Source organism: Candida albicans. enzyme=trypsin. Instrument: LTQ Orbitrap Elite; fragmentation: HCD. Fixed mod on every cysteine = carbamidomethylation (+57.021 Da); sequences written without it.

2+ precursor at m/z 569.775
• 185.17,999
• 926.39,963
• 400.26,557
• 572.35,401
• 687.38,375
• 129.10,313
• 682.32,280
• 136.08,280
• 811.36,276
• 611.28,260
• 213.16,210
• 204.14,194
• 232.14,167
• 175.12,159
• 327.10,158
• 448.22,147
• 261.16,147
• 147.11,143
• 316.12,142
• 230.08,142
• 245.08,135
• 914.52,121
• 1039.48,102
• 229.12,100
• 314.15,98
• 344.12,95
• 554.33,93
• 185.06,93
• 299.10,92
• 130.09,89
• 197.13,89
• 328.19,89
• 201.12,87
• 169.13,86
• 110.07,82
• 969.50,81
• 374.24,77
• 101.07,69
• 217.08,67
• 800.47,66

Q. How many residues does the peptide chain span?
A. The peptide is 10 residues long.

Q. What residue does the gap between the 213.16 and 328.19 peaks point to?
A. The distance between the peaks is 115.03, which fits the residue mass of aspartate (D), 115.03.

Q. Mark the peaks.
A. 175.12 is y1; 232.14 is y2; 448.22 is y4; 611.28 is y5; 682.32 is y6; 811.36 is y7; 926.39 is y8; 1039.48 is y9; 213.16 is b2; 328.19 is b3; 185.17 is a2; 201.12 is ID-CO internal; 217.08 is SE internal; 229.12 is ID internal; 245.08 is DE internal; 316.12 is DEA internal; 136.08 is immonium Y

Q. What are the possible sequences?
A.
  VIDEAYSEGR (confidence 99%)

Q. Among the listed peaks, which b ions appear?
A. b2 and b3.

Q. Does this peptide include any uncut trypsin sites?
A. No.

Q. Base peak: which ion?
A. m/z 185.17, ion a2, the first 2 residues (VI), charge 1+, minus CO.